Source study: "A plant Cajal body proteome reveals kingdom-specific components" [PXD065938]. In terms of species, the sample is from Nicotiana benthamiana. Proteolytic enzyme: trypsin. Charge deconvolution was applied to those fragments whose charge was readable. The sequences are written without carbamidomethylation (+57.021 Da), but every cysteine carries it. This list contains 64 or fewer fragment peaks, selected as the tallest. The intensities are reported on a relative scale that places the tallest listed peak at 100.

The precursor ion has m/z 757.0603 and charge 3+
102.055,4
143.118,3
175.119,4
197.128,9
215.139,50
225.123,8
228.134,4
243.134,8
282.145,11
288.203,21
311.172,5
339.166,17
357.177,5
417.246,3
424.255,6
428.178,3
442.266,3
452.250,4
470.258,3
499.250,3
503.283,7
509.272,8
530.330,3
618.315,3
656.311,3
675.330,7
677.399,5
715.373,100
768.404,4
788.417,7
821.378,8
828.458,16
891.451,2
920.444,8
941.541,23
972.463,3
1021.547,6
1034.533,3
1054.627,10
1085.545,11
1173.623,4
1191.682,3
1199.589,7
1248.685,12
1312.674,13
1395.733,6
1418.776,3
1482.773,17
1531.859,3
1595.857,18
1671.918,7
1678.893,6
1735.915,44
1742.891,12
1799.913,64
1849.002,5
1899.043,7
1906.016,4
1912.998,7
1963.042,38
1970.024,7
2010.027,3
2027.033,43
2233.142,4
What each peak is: 175.119 (y1), 288.203 (y2), 618.315 (y5), 715.373 (y6), 828.458 (y7), 941.541 (y8), 1054.627 (y9), 1191.682 (y10), 1395.733 (y12), 1482.773 (y13), 1595.857 (y14), 1742.891 (y15), 1799.913 (y16), 1912.998 (y17), 1970.024 (y18), 2027.033 (y19), 243.134 (b2), 357.177 (b4), 470.258 (b5), 1418.776 (y13-CH4SO), 1531.859 (y14-CH4SO), 1678.893 (y15-CH4SO), 1735.915 (y16-CH4SO), 891.451 (y16-H2O 2+), 1849.002 (y17-CH4SO), 1906.016 (y18-CH4SO), 1963.042 (y19-CH4SO), 2010.027 (y19-NH3), 225.123 (b2-H2O), 282.145 (b3-H2O), 339.166 (b4-H2O), 452.250 (b5-H2O), 509.272 (b6-H2O), 656.311 (b7-H2O), 102.055 (a1), 215.139 (a2), 442.266 (a5), 228.134 (int(IGG)), 428.178 (int(PQSD))
Possible sequences:
1. EIGGLGM[Oxidation]LSM[Oxidation]GHILIPQSDLR (confidence 0.99)
Modifications: oxidation on M7 and oxidation on M10
Calculated mass: 2268.1606 Da
Precursor mass error: -0.7 ppm
Matched intensity: 79%
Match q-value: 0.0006
Neutral mass: 2268.159 Da
Order taken from the database: E1-I2, M10-G11, Q17-D19